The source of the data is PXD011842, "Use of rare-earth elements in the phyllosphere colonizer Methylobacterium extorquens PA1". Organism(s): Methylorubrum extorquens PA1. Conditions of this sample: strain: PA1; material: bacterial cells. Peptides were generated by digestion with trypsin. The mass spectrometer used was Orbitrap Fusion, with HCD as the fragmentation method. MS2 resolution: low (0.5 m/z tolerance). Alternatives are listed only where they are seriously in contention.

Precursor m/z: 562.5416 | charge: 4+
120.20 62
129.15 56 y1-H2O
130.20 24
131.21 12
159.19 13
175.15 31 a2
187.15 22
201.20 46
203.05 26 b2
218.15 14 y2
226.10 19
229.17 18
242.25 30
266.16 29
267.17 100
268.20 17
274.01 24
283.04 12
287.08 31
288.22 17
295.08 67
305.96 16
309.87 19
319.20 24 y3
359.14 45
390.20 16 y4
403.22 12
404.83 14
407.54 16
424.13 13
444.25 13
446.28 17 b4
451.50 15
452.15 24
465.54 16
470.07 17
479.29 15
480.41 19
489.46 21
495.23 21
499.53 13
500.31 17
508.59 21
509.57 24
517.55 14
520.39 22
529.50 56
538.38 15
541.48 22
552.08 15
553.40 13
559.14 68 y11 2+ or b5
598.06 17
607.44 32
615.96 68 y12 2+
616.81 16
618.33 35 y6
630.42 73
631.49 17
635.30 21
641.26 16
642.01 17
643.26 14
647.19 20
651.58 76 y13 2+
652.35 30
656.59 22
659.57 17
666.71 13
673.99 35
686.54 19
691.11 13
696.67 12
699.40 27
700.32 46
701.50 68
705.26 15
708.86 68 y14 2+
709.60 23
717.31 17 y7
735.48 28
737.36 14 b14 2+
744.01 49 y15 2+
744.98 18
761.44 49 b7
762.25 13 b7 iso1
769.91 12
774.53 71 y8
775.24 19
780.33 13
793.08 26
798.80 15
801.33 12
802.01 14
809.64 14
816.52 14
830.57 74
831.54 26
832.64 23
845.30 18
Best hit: DSKDLSDANANTLKGVVEATAK
Estimated probability: 99%
Elemental formula: C93H159N27O37 | Theoretical neutral mass: 2246.1390 Da | Mass error: -0.8 ppm | From protein: ATP synthase subunit alpha (atpA, A9W2R3) | Precursor neutral mass: 2246.137 Da | Order taken from the database: D1-S2, K3-D4, L5-D7, N11-K14, V17-E18, A21-K22